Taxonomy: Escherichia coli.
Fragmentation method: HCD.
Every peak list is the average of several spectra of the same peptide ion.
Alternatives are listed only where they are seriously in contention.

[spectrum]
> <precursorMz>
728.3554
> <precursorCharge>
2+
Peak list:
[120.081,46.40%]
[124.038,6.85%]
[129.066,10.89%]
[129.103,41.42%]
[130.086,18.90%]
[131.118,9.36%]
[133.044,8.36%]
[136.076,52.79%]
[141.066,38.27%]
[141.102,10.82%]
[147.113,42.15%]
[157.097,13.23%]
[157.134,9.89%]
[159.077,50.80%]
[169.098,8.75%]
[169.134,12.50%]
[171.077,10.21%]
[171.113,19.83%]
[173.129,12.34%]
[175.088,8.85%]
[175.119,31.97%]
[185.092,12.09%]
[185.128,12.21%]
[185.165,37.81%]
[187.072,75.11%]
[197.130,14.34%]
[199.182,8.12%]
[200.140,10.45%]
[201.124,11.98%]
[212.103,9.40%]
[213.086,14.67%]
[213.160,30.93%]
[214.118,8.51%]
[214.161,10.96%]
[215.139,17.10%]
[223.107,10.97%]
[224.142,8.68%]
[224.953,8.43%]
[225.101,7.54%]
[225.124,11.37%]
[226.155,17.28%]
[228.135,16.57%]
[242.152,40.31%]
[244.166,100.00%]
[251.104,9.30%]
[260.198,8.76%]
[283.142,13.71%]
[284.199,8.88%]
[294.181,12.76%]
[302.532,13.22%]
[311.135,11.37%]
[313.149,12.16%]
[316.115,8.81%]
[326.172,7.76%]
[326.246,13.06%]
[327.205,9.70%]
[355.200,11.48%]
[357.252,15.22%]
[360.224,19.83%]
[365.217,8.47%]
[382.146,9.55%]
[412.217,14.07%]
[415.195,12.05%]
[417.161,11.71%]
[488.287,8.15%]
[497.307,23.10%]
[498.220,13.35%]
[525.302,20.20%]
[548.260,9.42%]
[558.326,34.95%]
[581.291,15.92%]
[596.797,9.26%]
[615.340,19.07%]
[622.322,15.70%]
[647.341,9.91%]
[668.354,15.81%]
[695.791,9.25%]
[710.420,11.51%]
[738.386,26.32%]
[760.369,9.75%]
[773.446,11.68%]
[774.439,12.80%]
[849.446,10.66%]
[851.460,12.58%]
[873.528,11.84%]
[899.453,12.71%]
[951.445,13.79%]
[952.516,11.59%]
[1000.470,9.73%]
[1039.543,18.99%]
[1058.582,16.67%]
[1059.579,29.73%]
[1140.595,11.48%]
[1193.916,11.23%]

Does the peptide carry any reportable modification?
None.

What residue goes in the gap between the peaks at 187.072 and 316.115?
Gap of 129.043 observed, consistent with residue mass 129.043 for glutamate (E).

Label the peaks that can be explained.
147.113 is y1, 244.166 is y2, 357.252 is y3, 488.287 is y4, 738.386 is y6, 851.460 is y7, 952.516 is y8, 1039.543 is y9, 1140.595 is y10, 187.072 is b2, 316.115 is b3, 417.161 is b4, 129.103 is y1-H2O, 130.086 is y1-NH3, 226.155 is y2-H2O, 159.077 is a2, 382.146 is SYM internal, 136.076 is imm. Y

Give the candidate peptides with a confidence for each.
GEETSTLSYMLPK
Reliability: confident

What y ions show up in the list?
y1, y2, y3, y4, y6, y7, y8, y9 and y10.

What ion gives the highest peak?
Assignment for m/z 244.166: y2, i.e. the last 2 residues (PK), charge 1+.